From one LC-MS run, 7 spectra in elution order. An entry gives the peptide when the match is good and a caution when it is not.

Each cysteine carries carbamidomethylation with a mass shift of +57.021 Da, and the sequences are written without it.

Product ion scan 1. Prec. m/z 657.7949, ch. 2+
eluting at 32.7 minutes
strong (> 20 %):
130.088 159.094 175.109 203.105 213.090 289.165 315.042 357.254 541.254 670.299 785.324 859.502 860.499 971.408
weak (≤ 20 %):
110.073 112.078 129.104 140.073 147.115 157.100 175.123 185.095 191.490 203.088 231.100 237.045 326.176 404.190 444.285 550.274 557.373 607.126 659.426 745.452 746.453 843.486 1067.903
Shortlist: {"Q(deam)TIWDEHDNR": 0.99}
Calculated mass: 1313.5636 Da; Protein match: Tektin-2 (TEKT2, Q9UIF3)
Peak annotations:
immonium H: 110.073
immonium W: 159.094
y1: 175.123
a2: 203.105
b2-H2O: 213.090
b2: 231.100
y2: 289.165
b3-H2O: 326.176
y3: 404.190
y4: 541.254
y5: 670.299
y6: 785.324
y7: 971.408

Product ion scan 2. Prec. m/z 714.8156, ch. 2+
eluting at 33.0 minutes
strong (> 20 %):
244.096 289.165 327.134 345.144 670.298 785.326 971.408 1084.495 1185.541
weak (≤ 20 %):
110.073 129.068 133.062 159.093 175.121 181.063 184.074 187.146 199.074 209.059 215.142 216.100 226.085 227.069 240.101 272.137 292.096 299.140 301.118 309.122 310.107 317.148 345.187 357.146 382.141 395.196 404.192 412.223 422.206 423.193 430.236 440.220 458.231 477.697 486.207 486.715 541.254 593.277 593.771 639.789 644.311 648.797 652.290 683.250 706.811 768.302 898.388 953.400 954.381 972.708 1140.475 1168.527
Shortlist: {"N(deam)QTIWDEHDNR": 0.80, "NQ(deam)TIWDEHDNR": 0.20}
Protein match: Tektin-2 (TEKT2, Q9UIF3)
Peak annotations, taking the likeliest candidate:
immonium H: 110.073
immonium W: 159.093
y1: 175.121
int. TI-CO: 187.146
int. TI: 215.142
a2: 216.100
b2-H2O: 226.085
b2-NH3: 227.069
b2: 244.096
y2-NH3: 272.137
y2: 289.165
a3: 317.148
b3-H2O: 327.134
b3: 345.144
int. DEH: 382.141
y3: 404.192
a4: 430.236
b4-H2O: 440.220
b4: 458.231
y7-NH3^2+: 477.697
y7^2+: 486.207
y4: 541.254
y9^2+: 593.277
b5: 644.311
y10-NH3^2+: 648.797
y5-H2O: 652.290
y5: 670.298
y6-NH3: 768.302
y6: 785.326
y7-H2O: 953.400
y7-NH3: 954.381
y7: 971.408
y8: 1084.495
b9: 1140.475
y9: 1185.541

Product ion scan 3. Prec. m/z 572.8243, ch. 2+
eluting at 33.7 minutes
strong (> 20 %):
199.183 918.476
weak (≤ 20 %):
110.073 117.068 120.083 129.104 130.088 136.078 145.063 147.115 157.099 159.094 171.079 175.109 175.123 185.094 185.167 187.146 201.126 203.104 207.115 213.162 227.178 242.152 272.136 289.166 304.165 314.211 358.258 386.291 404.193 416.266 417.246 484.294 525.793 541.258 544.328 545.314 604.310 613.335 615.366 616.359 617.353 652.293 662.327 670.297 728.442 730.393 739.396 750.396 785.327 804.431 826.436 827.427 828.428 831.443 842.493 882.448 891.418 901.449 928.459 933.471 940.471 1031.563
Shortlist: {"LLSTNAQLQ(deam)R": 0.55, "LLSTN(deam)AQLQR": 0.35, "LLSTNAQ(deam)LQR": 0.05}
Protein match: Tektin-2 (TEKT2, Q9UIF3)
Peak annotations, taking the likeliest candidate:
y1: 175.123
a2: 199.183
int. LS: 201.126
b2: 227.178
int. QL: 242.152
y2: 304.165
b3: 314.211
y3: 417.246
y4: 545.314
y6: 730.393
y7: 831.443
y8-NH3: 901.449
y8: 918.476
y9: 1031.563

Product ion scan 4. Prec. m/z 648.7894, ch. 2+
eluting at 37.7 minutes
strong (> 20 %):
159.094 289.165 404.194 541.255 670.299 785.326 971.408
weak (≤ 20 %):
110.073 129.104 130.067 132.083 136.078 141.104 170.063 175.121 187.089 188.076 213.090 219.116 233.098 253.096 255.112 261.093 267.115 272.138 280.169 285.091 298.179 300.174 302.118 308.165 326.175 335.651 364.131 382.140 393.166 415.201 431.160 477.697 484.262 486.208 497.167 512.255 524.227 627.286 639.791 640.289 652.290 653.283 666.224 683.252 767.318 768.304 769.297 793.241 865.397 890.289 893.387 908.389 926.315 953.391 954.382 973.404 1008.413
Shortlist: {"(pyro)-QTIWDEHDNR": 0.99}
Calculated mass: 1295.5531 Da; Protein match: Tektin-2 (TEKT2, Q9UIF3)
Peak annotations:
immonium H: 110.073
immonium W: 159.094
y1: 175.121
b2: 213.090
int. HD: 253.096
y2-NH3: 272.138
y2: 289.165
a3: 298.179
int. IW: 300.174
int. WD: 302.118
b3-H2O: 308.165
b3: 326.175
y5^2+: 335.651
int. DEH-H2O: 364.131
int. DEH: 382.140
y6^2+: 393.166
y3: 404.194
int. IWD: 415.201
int. WDE: 431.160
y7-NH3^2+: 477.697
a4: 484.262
y7^2+: 486.208
int. DEHD: 497.167
b4: 512.255
y4-NH3: 524.227
y4: 541.255
b5: 627.286
prec-H2O^2+: 639.791
y5-H2O: 652.290
y5: 670.299
y6-H2O: 767.318
y6-NH3: 768.304
y6: 785.326
a7: 865.397
b7: 893.387
y7-H2O: 953.391
y7-NH3: 954.382
y7: 971.408
b8: 1008.413

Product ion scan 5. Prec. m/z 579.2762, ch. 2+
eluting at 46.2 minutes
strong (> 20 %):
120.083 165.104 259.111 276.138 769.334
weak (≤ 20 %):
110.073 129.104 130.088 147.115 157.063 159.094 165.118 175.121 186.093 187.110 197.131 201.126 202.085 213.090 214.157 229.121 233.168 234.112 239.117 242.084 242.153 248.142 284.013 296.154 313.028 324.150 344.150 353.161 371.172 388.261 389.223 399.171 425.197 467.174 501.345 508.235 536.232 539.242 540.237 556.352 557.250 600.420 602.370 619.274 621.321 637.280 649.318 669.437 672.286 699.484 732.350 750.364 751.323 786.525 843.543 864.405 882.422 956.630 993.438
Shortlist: {"FQLPDWHTN": 0.99}
Calculated mass: 1156.5302 Da; Protein match: Tektin-2 (TEKT2, Q9UIF3)
Peak annotations:
immonium H: 110.073
immonium F: 120.083
immonium W: 159.094
int. PD: 213.090
int. QL-CO: 214.157
y2: 234.112
int. HT: 239.117
int. QL: 242.153
a2: 248.142
b2-NH3: 259.111
b2: 276.138
int. WH-CO: 296.154
int. WH: 324.150
y3-H2O: 353.161
y3: 371.172
b3: 389.223
int. PDW: 399.171
int. WHT: 425.197
int. PDWH: 536.232
y4-H2O: 539.242
y4: 557.250
int. PDWHT: 637.280
y5: 672.286
y6-H2O: 751.323
y6: 769.334
y7-H2O: 864.405
y7: 882.422

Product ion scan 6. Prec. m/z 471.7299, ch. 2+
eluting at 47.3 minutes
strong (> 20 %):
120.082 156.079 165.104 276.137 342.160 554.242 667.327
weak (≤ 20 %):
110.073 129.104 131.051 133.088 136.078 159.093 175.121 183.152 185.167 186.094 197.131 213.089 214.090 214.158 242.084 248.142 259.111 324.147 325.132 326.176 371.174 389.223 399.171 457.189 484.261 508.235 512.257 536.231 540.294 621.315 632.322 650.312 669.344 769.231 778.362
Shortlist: {"FQLPDWH": 0.99}
Calculated mass: 941.4396 Da; Protein match: Tektin-2 (TEKT2, Q9UIF3)
Peak annotations:
immonium H: 110.073
immonium F: 120.082
y1: 156.079
immonium W: 159.093
int. PD: 213.089
int. PD M+1: 214.090
a2: 248.142
b2-NH3: 259.111
b2: 276.137
y2-H2O: 324.147
int. LPD: 326.176
y2: 342.160
b3: 389.223
int. PDW: 399.171
y3: 457.189
int. LPDW: 512.257
y4-H2O: 536.231
y4: 554.242
y5: 667.327
y6-NH3: 778.362

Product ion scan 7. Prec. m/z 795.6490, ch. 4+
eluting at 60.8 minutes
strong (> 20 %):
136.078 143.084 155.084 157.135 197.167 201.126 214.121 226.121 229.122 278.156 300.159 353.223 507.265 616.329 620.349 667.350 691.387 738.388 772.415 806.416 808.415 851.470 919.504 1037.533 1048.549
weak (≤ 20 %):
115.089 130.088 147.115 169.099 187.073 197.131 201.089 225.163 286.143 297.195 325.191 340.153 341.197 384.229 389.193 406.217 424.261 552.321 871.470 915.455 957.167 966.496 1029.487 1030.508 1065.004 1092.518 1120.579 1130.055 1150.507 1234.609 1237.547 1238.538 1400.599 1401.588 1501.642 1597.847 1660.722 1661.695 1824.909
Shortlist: {"(carb)-VNRWKEMLDKCLTDLDAEIDALTQMK": 0.90}
Calculated mass: 3178.5461 Da; Protein match: Tektin-2 (TEKT2, Q9UIF3)
Peak annotations:
a1: 115.089
y1-NH3: 130.088
b1: 143.084
y1: 147.115
y2: 278.156
b4^2+: 300.159
y3-NH3: 389.193
y3: 406.217
y4: 507.265
y5: 620.349
y6: 691.387
y7: 806.416
y8: 919.504
y9: 1048.549
y11: 1234.609

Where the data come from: The sample is from Homo sapiens. Acquired with HCD fragmentation.